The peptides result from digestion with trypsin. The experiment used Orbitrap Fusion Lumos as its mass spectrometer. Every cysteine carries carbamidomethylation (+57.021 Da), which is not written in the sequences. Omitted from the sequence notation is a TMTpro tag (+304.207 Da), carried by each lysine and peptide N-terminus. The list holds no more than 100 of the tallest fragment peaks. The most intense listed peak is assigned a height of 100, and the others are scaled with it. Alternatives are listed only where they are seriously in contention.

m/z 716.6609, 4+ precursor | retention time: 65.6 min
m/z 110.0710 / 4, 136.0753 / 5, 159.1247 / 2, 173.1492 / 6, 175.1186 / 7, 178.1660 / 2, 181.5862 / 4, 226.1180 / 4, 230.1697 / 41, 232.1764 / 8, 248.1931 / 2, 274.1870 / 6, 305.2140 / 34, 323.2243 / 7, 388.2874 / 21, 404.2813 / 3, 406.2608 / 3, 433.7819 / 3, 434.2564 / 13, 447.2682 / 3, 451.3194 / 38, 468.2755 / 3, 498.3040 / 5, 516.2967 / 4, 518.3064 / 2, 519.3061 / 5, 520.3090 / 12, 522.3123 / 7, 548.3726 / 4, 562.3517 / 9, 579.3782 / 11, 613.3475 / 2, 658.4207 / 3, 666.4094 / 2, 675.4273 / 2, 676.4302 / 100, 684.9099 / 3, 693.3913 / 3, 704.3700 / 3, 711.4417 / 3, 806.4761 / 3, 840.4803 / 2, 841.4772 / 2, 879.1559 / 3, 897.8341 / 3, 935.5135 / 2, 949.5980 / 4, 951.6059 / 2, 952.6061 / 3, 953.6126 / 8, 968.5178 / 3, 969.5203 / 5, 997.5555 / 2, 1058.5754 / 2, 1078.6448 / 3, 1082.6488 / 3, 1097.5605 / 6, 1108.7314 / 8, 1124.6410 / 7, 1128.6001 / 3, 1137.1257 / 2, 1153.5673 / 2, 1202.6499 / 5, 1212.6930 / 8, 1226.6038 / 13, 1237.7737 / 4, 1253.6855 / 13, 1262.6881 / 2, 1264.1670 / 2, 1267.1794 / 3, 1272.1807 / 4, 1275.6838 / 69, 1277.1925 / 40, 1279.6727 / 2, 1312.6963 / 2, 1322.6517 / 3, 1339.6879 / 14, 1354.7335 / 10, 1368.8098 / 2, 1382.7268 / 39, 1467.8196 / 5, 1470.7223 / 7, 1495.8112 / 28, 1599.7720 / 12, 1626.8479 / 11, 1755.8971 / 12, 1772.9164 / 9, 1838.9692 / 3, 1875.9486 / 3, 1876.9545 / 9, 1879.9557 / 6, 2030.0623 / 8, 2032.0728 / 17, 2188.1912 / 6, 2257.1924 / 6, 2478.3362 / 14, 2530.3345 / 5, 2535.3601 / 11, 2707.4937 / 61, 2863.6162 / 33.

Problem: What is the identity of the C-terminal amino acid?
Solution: K, lysine.

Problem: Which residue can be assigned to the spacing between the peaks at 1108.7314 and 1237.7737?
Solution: The two peaks differ by 129.0423; this matches glutamate (E), residue mass 129.0426.

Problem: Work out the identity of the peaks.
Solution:
451.3194 y1 +K
579.3782 y2 +Q
676.4302 y3 +P
1108.7314 y4 +K
1237.7737 y5 +E
1368.8098 y6 +M
684.9099 y6^2
434.2564 b1 +E
433.7819 b2^2 +K
498.3040 b3^2 +E
1124.6410 b4 +E
1253.6855 b5 +E
1382.7268 b6 +E
1495.8112 b7 +L
1626.8479 b8 +M
1755.8971 b9 +E
2188.1912 b10 +K
562.3517 y2-NH3
658.4207 y3-H2O
406.2608 a1
1354.7335 a6
1467.8196 a7
2863.6162 precursor
693.3913 int. MEK
806.4761 int. LMEK
305.2140 intact tag

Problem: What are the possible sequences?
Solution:
* EKEEEELMEKPQK [near certain]

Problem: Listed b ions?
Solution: b1, b2, b3, b4, b5, b6, b7, b8, b9 and b10.